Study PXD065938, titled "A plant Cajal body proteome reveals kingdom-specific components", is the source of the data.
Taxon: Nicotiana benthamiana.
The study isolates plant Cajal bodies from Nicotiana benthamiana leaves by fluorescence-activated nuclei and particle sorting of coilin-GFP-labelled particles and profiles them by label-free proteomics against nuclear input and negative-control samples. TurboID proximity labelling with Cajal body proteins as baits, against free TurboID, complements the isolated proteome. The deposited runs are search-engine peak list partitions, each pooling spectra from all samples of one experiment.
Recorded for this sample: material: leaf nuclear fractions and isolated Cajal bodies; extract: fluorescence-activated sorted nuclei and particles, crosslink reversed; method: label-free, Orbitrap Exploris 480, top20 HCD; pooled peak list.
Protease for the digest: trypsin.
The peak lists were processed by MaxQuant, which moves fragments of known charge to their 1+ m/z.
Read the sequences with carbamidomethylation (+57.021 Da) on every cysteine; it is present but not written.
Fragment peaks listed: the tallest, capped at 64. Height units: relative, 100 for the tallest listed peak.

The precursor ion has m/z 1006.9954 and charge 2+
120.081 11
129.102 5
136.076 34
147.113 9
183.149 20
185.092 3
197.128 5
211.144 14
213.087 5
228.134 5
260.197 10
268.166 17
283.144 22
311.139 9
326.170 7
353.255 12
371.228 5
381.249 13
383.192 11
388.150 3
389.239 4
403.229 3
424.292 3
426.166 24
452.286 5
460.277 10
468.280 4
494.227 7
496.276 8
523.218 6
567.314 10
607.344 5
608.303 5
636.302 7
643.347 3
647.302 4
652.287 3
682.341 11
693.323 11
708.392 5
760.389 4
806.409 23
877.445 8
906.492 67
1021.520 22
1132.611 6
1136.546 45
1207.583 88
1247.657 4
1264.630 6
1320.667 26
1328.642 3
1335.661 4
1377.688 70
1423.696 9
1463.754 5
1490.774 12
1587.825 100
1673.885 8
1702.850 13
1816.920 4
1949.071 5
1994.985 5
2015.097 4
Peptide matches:
  YFDPLGLADDPTTFAELK (0.99)
Mods: none | Molecular formula: C94H137N19O30 | Calculated monoisotopic mass: 2011.9779 Da | Error: -0.8 ppm | Backbone bonds with an ion: 15 of 17 | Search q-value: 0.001 | Precursor neutral mass: 2011.976 Da | Residues the ladder does not order: Y1-F2, P11-T12
Assigned peaks: 120.081 is immonium F; 129.102 is y1-H2O; 136.076 is immonium Y; 147.113 is y1; 183.149 is int(PL-CO); 185.092 is int(DP-CO); 211.144 is int(PL); 213.087 is int(DP); 260.197 is y2; 268.166 is int(PLG); 283.144 is a2; 311.139 is b2; 326.170 is int(DPL); 371.228 is y3-H2O; 381.249 is int(PLGL); 383.192 is int(DPLG); 389.239 is y3; 426.166 is b3; 452.286 is int(PLGLA); 460.277 is y4; 523.218 is b4; 567.314 is int(PLGLAD); 607.344 is y5; 608.303 is a5; 636.302 is b5; 647.302 is int(PTTFAE); 693.323 is b6; 708.392 is y6; 806.409 is b7; 877.445 is b8; 906.492 is y8; 1021.520 is y9; 1136.546 is y10; 1207.583 is y11; 1320.667 is y12; 1377.688 is y13; 1490.774 is y14; 1587.825 is y15; 1702.850 is y16